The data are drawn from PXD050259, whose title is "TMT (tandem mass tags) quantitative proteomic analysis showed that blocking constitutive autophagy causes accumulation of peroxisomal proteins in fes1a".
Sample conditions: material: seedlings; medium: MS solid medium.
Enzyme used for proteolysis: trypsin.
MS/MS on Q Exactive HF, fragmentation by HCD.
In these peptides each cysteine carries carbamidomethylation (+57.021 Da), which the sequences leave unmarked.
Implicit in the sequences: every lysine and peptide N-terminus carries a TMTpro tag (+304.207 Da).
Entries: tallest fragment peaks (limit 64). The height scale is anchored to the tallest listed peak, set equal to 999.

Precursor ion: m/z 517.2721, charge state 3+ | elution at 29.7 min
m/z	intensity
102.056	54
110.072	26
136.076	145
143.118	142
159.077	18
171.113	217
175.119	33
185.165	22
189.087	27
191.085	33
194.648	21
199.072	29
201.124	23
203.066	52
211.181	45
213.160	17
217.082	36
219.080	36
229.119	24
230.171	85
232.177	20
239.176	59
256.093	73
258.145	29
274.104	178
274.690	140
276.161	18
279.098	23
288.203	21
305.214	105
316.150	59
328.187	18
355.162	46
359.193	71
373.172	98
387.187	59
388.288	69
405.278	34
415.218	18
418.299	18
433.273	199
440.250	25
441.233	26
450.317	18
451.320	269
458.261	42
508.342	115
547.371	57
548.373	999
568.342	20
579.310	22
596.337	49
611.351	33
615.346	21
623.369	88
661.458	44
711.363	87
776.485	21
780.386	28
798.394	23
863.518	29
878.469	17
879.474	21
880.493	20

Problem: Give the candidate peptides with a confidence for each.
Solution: QYDSEDGK (99%)

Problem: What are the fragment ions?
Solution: y1+ = 451.320; b1+ = 433.273; immonium Y = 136.076; y2+ = 508.342; intact tag = 305.214; y3+ = 623.369; b3+ = 711.363; immonium E = 102.056; b2+ = 596.337; a1+ = 405.278; b4-H2O+ = 780.386; b4+ = 798.394; b2-NH3+ = 579.310; a2+ = 568.342

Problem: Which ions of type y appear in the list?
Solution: y1, y2 and y3.

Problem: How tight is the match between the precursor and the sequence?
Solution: Calculated m/z: 517.2712; error: +1.8 ppm.

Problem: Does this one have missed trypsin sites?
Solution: No.